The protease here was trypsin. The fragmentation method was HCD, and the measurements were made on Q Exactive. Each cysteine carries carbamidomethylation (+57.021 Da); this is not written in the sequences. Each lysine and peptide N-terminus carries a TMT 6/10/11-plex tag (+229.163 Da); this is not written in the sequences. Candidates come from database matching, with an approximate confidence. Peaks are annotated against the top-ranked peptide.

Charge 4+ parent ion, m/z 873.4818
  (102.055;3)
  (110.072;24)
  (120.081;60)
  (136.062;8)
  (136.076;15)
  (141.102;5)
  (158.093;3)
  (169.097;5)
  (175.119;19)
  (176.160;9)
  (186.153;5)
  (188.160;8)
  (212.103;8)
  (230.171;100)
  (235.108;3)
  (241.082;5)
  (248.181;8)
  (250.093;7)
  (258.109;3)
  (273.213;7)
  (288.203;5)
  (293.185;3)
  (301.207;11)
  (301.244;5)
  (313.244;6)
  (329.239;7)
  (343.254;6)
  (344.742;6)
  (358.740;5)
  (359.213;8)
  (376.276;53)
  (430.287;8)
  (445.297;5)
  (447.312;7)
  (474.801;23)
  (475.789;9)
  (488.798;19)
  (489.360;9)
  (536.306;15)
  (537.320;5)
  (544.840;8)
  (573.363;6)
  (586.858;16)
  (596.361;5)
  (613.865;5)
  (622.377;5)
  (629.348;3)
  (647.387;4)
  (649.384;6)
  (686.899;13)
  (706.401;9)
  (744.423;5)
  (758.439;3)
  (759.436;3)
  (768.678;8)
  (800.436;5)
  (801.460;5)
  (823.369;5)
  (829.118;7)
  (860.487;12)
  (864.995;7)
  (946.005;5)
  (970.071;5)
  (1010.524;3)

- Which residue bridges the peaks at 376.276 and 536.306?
  Measured gap 160.030 versus residue mass 160.031: a match to cysteine (C) with carbamidomethylation.

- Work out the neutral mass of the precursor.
  It comes to 3489.898 Da, via (m/z − 1.00728) × 4.

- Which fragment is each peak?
  immonium E 102.055, immonium F 120.081, immonium Y 136.076, cleaved tag 230.171, b2^2 358.740, b1 359.213, y1 376.276, b4^2 488.798, y2 536.306, b5^2 537.320, b6^2 586.858, b7-NH3^2 613.865, b7^2 622.377, b8^2 686.899, y5 860.487, y13^2 946.005, y14^2 1010.524

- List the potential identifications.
  EKPYPVAEVEQLDRLEEFPNICK
Probability correct: 99%

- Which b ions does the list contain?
  b1, b2, b4, b5, b6, b7 and b8.

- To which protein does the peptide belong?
  Lon protease homolog 2, peroxisomal (Lonp2, Q9DBN5), residues 116 to 138.

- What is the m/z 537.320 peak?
  The peak at m/z 537.320 is b5^2: the first 5 residues (EKPYP), charge 2+.